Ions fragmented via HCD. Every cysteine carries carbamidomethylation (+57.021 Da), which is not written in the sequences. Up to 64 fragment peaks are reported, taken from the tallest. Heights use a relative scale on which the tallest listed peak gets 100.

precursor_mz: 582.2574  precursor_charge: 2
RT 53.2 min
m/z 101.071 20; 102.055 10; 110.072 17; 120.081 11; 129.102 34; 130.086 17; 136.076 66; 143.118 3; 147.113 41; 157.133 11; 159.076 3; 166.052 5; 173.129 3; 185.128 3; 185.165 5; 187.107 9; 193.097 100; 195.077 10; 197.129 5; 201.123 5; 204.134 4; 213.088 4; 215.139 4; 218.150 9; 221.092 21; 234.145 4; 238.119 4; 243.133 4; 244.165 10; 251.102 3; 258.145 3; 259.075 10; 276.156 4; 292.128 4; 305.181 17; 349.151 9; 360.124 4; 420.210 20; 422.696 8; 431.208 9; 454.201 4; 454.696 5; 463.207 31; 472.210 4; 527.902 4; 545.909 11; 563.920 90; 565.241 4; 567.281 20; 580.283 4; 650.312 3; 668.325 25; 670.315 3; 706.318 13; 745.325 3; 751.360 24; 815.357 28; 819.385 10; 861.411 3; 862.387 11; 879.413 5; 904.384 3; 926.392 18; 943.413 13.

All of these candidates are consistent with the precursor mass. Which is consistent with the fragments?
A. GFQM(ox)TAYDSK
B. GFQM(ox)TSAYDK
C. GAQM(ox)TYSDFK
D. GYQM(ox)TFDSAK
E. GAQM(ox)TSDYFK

GYQM(ox)TFDSAK, option D.

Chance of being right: 99%
Marked peaks: {"193.097": "a2", "136.076": "Y immonium", "147.113": "y1", "129.102": "y1-H2O", "463.207": "y8-H2O++", "815.357": "y7", "668.325": "y6", "751.360": "y7-CH4SO", "221.092": "b2", "101.071": "Q immonium", "567.281": "y5", "420.210": "y4", "926.392": "y8-NH3", "305.181": "y3", "130.086": "y1-NH3", "943.413": "y8", "120.081": "F immonium", "349.151": "b3", "218.150": "y2", "201.123": "y2-NH3", "472.210": "y8++", "292.128": "int(YQ)", "650.312": "y6-H2O", "159.076": "int(SA)"}